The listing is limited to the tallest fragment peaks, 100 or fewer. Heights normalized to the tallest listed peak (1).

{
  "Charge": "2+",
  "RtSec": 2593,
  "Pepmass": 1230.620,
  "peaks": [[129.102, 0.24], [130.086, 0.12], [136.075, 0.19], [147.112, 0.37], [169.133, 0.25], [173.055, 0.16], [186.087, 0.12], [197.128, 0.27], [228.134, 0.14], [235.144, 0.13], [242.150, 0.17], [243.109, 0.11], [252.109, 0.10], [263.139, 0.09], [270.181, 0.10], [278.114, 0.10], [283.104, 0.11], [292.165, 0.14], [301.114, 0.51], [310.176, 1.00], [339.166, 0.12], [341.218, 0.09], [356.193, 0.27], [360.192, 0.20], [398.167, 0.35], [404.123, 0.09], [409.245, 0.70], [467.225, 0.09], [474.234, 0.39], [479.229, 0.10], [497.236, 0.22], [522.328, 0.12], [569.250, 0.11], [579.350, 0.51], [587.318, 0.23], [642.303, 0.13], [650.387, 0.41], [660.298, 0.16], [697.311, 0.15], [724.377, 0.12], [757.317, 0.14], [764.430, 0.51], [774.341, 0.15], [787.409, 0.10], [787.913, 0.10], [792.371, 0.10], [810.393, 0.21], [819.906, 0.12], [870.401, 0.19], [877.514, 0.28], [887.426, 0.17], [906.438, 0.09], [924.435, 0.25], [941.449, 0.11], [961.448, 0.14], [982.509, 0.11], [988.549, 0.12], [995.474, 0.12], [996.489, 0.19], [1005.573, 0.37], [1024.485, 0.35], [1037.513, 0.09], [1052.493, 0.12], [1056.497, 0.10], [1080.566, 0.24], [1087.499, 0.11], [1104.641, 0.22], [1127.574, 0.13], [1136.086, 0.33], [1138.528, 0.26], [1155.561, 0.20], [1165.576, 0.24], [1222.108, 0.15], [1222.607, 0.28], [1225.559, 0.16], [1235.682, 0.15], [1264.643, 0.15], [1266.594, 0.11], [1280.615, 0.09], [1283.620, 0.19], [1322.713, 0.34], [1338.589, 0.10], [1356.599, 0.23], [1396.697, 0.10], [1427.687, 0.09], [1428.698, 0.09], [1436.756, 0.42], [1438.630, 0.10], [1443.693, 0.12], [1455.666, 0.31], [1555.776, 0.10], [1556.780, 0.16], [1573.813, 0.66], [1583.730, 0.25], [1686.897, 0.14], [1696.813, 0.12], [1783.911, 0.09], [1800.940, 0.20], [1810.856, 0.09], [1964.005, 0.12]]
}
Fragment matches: 129.102: y1-H2O, 130.086: y1-NH3, 136.075: imm(Y), 147.112: y1, 169.133: PV-CO internal, 173.055: b2, 186.087: NA internal, 197.128: PV internal, 228.134: NI internal, 235.144: VY-CO internal, 242.150: QL internal, 243.109: NAG internal, 252.109: HN internal, 263.139: VY internal, 270.181: GIV internal, 278.114: YN internal, 283.104: b3-H2O, 292.165: y2-H2O, 301.114: b3, 310.176: y2, 341.218: VQL internal, 356.193: QLN internal, 360.192: PVY internal, 398.167: b4, 409.245: y3, 474.234: PVYN internal, 479.229: b5-H2O, 497.236: b5, 522.328: y4, 579.350: y5, 587.318: PVYNI internal, 650.387: y6, 660.298: b6, 724.377: PVYNIH internal, 757.317: b7-NH3, 764.430: y7, 774.341: b7, 787.409: y14 2+, 787.913: y14 2+ isotope, 792.371: b14 2+, 870.401: b8-NH3, 877.514: y8, 887.426: b8, 941.449: b17 2+, 961.448: b18-NH3 2+, 982.509: y17 2+, 988.549: y9-NH3, 996.489: a9, 1005.573: y9, 1024.485: b9, 1080.566: y19 2+, 1104.641: y10, 1136.086: y20-NH3 2+, 1138.528: b10, 1222.108: p-NH3 2+, 1222.607: p-NH3 2+ isotope, 1225.559: b11, 1235.682: y11, 1322.713: y12, 1338.589: b12-H2O, 1356.599: b12, 1436.756: y13, 1438.630: b13-NH3, 1455.666: b13, 1556.780: y14-NH3, 1573.813: y14, 1583.730: b14, 1686.897: y15, 1696.813: b15, 1783.911: y16-NH3, 1800.940: y16, 1810.856: b16, 1964.005: y17
Candidate: GDQPVYNIHNSMVQLNAGIVYK
Est. probability: 0.99
Could also be: -
Modifications: none
Elemental formula: C109H170N30O33S
Calculated monoisotopic mass: 2459.2267 Da
Bonds covered: 20 of 21
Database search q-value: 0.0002
Observed mass: 2459.225 Da
Termini: one end was not made by the enzyme
Residues the ladder does not order: G1-D2

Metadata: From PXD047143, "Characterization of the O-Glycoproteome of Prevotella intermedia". Origin (species): Prevotella intermedia ATCC 25611 = DSM 20706. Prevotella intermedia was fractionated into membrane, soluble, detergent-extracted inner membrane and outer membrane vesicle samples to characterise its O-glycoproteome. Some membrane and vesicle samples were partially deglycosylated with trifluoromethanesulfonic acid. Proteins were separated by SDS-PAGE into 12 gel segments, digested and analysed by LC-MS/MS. Conditions of this sample: strain: ATCC 25611. The protease here was trypsin. Instrument used: Orbitrap Fusion Lumos.